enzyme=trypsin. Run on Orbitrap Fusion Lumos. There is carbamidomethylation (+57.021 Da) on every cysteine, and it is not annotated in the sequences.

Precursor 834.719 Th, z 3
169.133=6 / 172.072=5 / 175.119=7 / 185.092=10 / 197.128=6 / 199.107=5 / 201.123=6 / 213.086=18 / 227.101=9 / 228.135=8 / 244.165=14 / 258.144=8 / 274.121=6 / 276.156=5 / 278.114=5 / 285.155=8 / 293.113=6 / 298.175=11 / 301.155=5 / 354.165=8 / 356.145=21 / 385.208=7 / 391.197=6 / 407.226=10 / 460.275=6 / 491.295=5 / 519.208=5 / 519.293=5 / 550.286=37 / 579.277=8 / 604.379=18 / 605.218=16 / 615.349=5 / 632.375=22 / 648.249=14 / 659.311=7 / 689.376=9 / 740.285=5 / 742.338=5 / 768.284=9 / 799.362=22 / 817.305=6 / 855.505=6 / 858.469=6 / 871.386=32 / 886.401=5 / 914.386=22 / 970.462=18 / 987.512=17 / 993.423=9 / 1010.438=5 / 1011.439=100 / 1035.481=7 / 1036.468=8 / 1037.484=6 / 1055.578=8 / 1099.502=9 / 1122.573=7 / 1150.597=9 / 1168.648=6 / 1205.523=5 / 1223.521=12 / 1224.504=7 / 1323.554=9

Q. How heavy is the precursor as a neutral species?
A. Applying (m/z − 1.00728) × 3 yields 2501.135 Da.

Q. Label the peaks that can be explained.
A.
* 244.165 = y_2 +PK
* 407.226 = y_3 +Y
* 579.277 = y_5 +GD
* 742.338 = y_6 +Y
* 799.362 = y_7 +G
* 914.386 = y_8 +N(+0.98)
* 1011.439 = y_9 +P
* 1223.521 = y_11 +PD
* 519.293 = b_4
* 632.375 = b_5 +L
* 858.469 = b_7 +PE
* 987.512 = b_8 +E
* 993.423 = y_9-H2O
* 615.349 = b_5-NH3
* 491.295 = a_4
* 604.379 = a_5
* 278.114 = GYG internal
* 356.145 = PEE internal
* 391.197 = YNL internal
* 519.208 = PEEY internal
* 605.218 = PN(+0.98)GYGD internal
* 648.249 = PEEYE internal

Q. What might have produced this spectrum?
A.
- KYNLLPEEYEPDPN(+0.98)GYGDYPK: almost certain, 99%

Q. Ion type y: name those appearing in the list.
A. y2, y3, y5, y6, y7, y8, y9 and y11.

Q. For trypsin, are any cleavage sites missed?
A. Cleavage was missed after K1, for a total of 1.

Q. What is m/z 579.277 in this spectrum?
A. Ion: y_5. m/z: 579.277. Corresponds to the last 5 residues (GDYPK), charge 1+.